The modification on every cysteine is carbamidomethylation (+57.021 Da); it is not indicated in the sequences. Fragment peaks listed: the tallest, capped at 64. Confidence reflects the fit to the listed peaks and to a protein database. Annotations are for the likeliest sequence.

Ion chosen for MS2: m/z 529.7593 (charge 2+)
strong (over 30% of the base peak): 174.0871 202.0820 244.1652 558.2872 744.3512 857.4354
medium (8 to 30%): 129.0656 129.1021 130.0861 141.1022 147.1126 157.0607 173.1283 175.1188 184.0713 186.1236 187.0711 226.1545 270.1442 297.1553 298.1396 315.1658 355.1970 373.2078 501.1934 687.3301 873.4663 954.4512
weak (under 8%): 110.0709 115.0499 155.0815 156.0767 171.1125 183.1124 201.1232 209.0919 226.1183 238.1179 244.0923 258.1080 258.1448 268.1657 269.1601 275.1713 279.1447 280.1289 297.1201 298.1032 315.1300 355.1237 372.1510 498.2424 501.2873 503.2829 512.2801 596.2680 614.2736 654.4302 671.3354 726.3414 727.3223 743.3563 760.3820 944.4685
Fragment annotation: 147.1126 y1; 244.1652 y2; 373.2078 y3; 558.2872 y5; 687.3301 y6; 744.3512 y7; 857.4354 y8; 944.4685 y9; 202.0820 b2; 315.1658 b3; 129.1021 y1-H2O; 130.0861 y1-NH3; 226.1545 y2-H2O; 355.1970 y3-H2O; 726.3414 y7-H2O; 727.3223 y7-NH3; 184.0713 b2-H2O; 297.1553 b3-H2O; 298.1396 b3-NH3; 174.0871 a2; 171.1125 int(LG); 173.1283 int(SL-CO); 183.1124 int(SL-H2O); 187.0711 int(GE); 201.1232 int(SL); 244.0923 int(GEG); 258.1080 int(QE); 258.1448 int(SLG); 297.1201 int(EGQ-H2O); 315.1300 int(EGQ); 372.1510 int(GEGQ)
Proposed sequence: NSLGEGQEPK
Estimated probability: 99%
Modifications: none
Molecular formula: C43H71N13O18
Calculated monoisotopic mass: 1057.5040 Da
Matched intensity: 71%
Cleavages seen: 8 of 9
Organism: Homo sapiens
Order taken from the database: G6-Q7

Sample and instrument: organism=Homo sapiens. Experimental condition: clinical group: histologically normal; time: adult; material: CD8+ T cells; extract: SDS-PAGE gel protein fractionation; method: gel fractionation, LTQ Orbitrap Elite; fraction: 07. The peptides come from proteins digested with trypsin. The peptide ions were fragmented by HCD.